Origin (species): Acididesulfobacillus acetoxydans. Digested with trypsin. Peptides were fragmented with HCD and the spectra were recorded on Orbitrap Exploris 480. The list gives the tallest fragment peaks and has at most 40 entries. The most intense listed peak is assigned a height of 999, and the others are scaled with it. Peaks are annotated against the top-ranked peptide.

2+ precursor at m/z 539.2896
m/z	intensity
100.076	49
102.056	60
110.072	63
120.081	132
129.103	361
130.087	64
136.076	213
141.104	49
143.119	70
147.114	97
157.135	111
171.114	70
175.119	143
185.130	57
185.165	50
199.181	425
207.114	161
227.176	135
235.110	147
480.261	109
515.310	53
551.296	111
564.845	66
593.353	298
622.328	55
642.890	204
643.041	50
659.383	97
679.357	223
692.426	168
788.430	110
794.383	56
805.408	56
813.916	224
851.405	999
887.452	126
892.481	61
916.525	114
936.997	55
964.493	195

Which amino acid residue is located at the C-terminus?
R (arginine).

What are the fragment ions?
175.12 -> y1 +R, 480.26 -> y4 +FTG, 551.30 -> y5 +A, 622.33 -> y6 +A, 679.36 -> y7 +G, 794.38 -> y8 +N[+0.9840], 851.41 -> y9 +G, 964.49 -> y10 +L, 227.18 -> b2 +IL, 199.18 -> a2, 143.12 -> int(LG-CO), 171.11 -> int(LG), 120.08 -> F immonium

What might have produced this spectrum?
ILGN[+0.9840]GAAFTGR
Chance of being right: 0.99

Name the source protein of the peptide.
Aldehyde ferredoxin oxidoreductase (DEACI_1412, A0A8S0WN67), residues 390 to 400.

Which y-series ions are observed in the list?
y1, y4, y5, y6, y7, y8, y9 and y10.

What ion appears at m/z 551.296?
m/z 551.296: y5, the last 5 residues (AFTGR), charge 1+.